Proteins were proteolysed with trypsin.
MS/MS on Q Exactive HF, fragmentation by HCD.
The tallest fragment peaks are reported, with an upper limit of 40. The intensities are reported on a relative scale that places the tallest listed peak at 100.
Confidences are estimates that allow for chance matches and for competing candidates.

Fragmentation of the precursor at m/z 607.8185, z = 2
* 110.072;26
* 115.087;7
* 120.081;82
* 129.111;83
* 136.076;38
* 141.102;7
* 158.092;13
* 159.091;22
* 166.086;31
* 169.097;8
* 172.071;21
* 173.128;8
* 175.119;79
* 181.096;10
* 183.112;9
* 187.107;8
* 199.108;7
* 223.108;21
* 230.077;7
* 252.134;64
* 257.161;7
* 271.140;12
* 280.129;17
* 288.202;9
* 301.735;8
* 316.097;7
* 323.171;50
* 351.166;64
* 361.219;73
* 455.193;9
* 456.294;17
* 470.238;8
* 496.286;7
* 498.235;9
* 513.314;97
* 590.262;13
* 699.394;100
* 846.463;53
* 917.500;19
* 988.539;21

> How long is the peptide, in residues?
Residues: 11.

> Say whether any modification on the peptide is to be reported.
The answer is no.

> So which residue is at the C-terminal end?
Arginine (R).

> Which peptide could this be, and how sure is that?
EPAAFWGPLAR
Conf.: secure
Also possible: none

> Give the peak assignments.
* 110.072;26 ?
* 115.087;7 ?
* 120.081;82 imm. F
* 129.111;83 ?
* 136.076;38 ?
* 141.102;7 int(PA-CO)
* 158.092;13 y1-NH3
* 159.091;22 imm. W
* 166.086;31 ?
* 169.097;8 int(PA)
* 172.071;21 ?
* 173.128;8 ?
* 175.119;79 y1
* 181.096;10 ?
* 183.112;9 ?
* 187.107;8 ?
* 199.108;7 a2
* 223.108;21 ?
* 230.077;7 ?
* 252.134;64 ?
* 257.161;7 y5++
* 271.140;12 ?
* 280.129;17 b3-H2O
* 288.202;9 ?
* 301.735;8 ?
* 316.097;7 ?
* 323.171;50 ?
* 351.166;64 b4-H2O
* 361.219;73 ?
* 455.193;9 ?
* 456.294;17 y4
* 470.238;8 ?
* 496.286;7 y5-NH3
* 498.235;9 b5-H2O
* 513.314;97 y5
* 590.262;13 ?
* 699.394;100 y6
* 846.463;53 y7
* 917.500;19 y8
* 988.539;21 y9

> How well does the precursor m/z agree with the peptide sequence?
The error is -1.6 ppm relative to the theoretical m/z of 607.8195.

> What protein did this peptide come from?
Acetyl-coenzyme A synthetase 2-like, mitochondrial (ACSS1, Q9NUB1), residues 68 to 78.

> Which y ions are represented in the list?
y1, y4, y5, y6, y7, y8 and y9.